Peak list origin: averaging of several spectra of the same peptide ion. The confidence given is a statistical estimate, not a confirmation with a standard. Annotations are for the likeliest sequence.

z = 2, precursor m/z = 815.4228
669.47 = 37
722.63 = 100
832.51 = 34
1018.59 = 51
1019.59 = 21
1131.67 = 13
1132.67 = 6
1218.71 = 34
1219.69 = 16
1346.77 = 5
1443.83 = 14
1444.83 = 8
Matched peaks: {"y6": 669.47, "y7 +Y": 832.51, "y8 +W": 1018.59, "y9 +I": 1131.67, "y10 +S": 1218.71, "y11 +Q": 1346.77, "y12 +P": 1443.83, "y12(2+)": 722.63, "y8 isotope": 1019.59, "y9 isotope": 1132.67, "y10 isotope": 1219.69, "y12 isotope": 1444.83}
Call: SVPQSIWYGPDRPK (confident, 99%)
Modifications: none
Chemical formula: C75H112N20O21
Monoisotopic mass: 1628.8311 Da
Intensity explained: 100%
Order not fixed by the main ion series: S1-V2, G9-K14

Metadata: Material from Zea mays was analysed. Fragmentation = HCD. The fragment scans are low resolution (about ±0.5 m/z).